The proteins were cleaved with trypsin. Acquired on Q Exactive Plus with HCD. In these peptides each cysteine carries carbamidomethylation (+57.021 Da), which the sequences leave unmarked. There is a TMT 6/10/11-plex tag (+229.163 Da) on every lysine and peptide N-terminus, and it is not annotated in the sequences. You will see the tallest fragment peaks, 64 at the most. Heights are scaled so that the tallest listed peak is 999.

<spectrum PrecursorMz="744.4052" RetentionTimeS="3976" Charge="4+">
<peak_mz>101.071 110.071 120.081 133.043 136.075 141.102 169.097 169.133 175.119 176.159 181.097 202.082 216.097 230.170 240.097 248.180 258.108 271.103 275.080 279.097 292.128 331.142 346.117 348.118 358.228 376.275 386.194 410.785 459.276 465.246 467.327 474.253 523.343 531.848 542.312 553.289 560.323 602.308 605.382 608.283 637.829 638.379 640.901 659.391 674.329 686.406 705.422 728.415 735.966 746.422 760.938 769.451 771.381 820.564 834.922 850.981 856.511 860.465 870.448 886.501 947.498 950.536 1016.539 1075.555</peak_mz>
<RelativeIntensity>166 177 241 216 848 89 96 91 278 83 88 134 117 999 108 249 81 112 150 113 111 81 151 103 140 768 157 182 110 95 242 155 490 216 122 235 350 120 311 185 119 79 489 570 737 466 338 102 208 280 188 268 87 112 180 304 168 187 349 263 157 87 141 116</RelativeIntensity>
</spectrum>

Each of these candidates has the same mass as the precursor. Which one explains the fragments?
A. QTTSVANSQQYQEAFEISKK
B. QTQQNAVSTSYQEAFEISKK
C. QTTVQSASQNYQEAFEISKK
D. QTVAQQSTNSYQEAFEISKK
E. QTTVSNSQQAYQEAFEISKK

Candidate E, QTTVSNSQQAYQEAFEISKK.

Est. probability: 99%
Identified fragments:
101.071 → immonium Q
120.081 → immonium F
136.075 → immonium Y
202.082 → int SN
216.097 → int SQ
230.170 → cleaved tag
240.097 → int QE-H2O
258.108 → int QE
292.128 → int YQ
358.228 → b1
376.275 → y1
410.785 → y3^2+
459.276 → b2
467.327 → y4^2+
531.848 → y5^2+
542.312 → b3-H2O
560.323 → b3
605.382 → y6^2+
640.901 → y7^2+
659.391 → b4
705.422 → y8^2+
728.415 → b5-H2O
746.422 → b5
760.938 → y9-NH3^2+
769.451 → y9^2+
820.564 → y3
850.981 → y10^2+
860.465 → b6
886.501 → y11^2+
947.498 → b7
950.536 → y12^2+
1075.555 → b8